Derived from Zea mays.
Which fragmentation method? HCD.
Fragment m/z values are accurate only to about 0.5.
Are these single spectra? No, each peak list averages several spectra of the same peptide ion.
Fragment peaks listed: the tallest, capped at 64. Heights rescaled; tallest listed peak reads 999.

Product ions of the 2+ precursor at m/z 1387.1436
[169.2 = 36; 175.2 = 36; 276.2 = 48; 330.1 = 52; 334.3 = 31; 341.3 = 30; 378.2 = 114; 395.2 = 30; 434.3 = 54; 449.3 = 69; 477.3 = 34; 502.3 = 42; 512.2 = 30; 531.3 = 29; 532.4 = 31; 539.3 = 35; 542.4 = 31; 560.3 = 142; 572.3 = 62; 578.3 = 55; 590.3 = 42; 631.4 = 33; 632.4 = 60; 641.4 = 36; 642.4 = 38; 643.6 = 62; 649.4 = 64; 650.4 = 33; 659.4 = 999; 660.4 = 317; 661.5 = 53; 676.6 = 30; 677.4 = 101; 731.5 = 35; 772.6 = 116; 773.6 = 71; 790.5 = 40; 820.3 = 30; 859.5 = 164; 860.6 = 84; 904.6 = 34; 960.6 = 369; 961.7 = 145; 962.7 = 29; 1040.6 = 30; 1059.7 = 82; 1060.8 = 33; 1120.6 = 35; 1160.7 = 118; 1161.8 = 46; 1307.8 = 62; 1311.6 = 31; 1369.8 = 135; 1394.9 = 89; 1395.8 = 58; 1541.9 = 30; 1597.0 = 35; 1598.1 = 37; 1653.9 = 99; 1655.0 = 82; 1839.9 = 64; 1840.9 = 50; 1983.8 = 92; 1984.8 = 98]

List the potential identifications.
EAFDDVIGSGEGSDSFTVTSLPQGTTR
How sure: almost certain, 99%

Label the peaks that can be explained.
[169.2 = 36 none; 175.2 = 36 y1+; 276.2 = 48 y2+; 330.1 = 52 b3-H2O+; 334.3 = 31 none; 341.3 = 30 none; 378.2 = 114 none; 395.2 = 30 none; 434.3 = 54 y4+; 449.3 = 69 none; 477.3 = 34 none; 502.3 = 42 none; 512.2 = 30 none; 531.3 = 29 none; 532.4 = 31 none; 539.3 = 35 none; 542.4 = 31 none; 560.3 = 142 b5-H2O+; 572.3 = 62 none; 578.3 = 55 b5+; 590.3 = 42 none; 631.4 = 33 none; 632.4 = 60 none; 641.4 = 36 y6-H2O+; 642.4 = 38 y6-NH3+; 643.6 = 62 none; 649.4 = 64 a6+; 650.4 = 33 none; 659.4 = 999 y6+ or b6-H2O+; 660.4 = 317 none; 661.5 = 53 none; 676.6 = 30 none; 677.4 = 101 b6+; 731.5 = 35 none; 772.6 = 116 y7+; 773.6 = 71 y7+ iso1; 790.5 = 40 b7+; 820.3 = 30 none; 859.5 = 164 y8+; 860.6 = 84 y8+ iso1; 904.6 = 34 none; 960.6 = 369 y9+; 961.7 = 145 y9+ iso1; 962.7 = 29 none; 1040.6 = 30 none; 1059.7 = 82 y10+; 1060.8 = 33 y10+ iso1; 1120.6 = 35 b11+; 1160.7 = 118 y11+; 1161.8 = 46 y11+ iso1; 1307.8 = 62 y12+; 1311.6 = 31 none; 1369.8 = 135 none; 1394.9 = 89 y13+; 1395.8 = 58 y13+ iso1; 1541.9 = 30 none; 1597.0 = 35 y15+; 1598.1 = 37 y15+ iso1; 1653.9 = 99 y16+; 1655.0 = 82 y16+ iso1; 1839.9 = 64 y18+; 1840.9 = 50 y18+ iso1; 1983.8 = 92 y20+ or b20-H2O+; 1984.8 = 98 none]

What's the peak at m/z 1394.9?
The ion y13+ gives the peak at m/z 1394.9; it corresponds to the last 13 residues (SFTVTSLPQGTTR), charge 1+.